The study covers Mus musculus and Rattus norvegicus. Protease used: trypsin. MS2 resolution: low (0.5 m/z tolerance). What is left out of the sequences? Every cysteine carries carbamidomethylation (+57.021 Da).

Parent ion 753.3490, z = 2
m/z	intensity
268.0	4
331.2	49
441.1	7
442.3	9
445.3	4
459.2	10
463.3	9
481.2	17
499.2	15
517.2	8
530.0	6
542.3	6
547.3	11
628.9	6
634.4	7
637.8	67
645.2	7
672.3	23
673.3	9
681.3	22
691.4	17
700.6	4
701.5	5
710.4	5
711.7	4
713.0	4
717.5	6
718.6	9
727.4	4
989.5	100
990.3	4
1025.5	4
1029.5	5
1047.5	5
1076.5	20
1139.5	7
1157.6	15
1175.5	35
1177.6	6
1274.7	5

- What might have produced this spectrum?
  GSSPTSPCSSVQPSK
Confidence in the match: confident, 99%

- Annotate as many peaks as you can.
  y3 at 331.2; y4-NH3 at 442.3; y4 at 459.2; b6-H2O at 499.2; b6 at 517.2; y12-H2O^2 at 628.9; y12^2 at 637.8; y13-H2O^2 at 672.3; y13^2 at 681.3; y9 at 989.5; y9 13C at 990.3; b11-H2O at 1029.5; b11 at 1047.5; y10 at 1076.5; b12-H2O at 1157.6; b12 at 1175.5; y11 at 1177.6; y12 at 1274.7

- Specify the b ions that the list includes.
  b6, b11 and b12.

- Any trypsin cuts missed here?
  Missed sites: 0.

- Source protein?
  Double-stranded RNA-binding protein Staufen homolog 2 (Stau2, Q8CJ67, Mus musculus), residues 484 to 498.

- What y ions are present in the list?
  y3, y4, y9, y10, y11, y12 and y13.